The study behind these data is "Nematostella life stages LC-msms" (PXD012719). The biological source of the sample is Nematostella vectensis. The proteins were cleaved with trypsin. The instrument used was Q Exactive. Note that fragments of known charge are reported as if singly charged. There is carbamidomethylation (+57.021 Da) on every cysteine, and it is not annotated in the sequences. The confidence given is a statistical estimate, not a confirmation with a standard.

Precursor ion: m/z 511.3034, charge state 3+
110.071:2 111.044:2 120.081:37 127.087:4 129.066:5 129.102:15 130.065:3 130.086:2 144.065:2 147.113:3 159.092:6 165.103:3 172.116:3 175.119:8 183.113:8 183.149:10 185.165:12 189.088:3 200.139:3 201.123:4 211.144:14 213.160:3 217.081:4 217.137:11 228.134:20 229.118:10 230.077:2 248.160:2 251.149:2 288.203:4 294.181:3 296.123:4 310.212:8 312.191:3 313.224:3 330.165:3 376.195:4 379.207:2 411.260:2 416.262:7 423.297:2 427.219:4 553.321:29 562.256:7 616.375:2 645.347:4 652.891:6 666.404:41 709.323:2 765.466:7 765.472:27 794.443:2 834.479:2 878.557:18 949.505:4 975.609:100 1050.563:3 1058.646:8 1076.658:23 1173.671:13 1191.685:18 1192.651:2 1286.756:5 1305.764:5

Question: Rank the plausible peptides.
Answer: AGVIDTPLVIHQLR, very high, 99%

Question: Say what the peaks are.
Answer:
975.609,y8
666.404,y5
553.321,y4
765.472,y6
1076.658,y9
228.134,b3
1191.685,y10
878.557,y7
211.144,PL internal
1173.671,y10-H2O
185.165,VI-CO internal
183.149,PL-CO internal
229.118,ID internal
1058.646,y9-H2O
310.212,PLV internal
175.119,y1
416.262,y3
652.891,y11²⁺
129.066,b2
1286.756,y11-H2O
217.081,DT internal
427.219,IDTP internal
201.123,ID-CO internal
288.203,y2
294.181,TPL-H2O internal
213.160,VI internal
330.165,IDT internal
200.139,a3
189.088,DT-CO internal
312.191,TPL internal
379.207,IHQ internal
411.260,TPLV internal
251.149,IH internal
110.071,immonium H
423.297,PLVI internal

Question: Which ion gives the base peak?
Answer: You are looking at y8 at m/z 975.609, which corresponds to the last 8 residues (PLVIHQLR), charge 1+.

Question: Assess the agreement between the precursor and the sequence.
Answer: The m/z calculates to 511.3033, so the error is +0.1 ppm.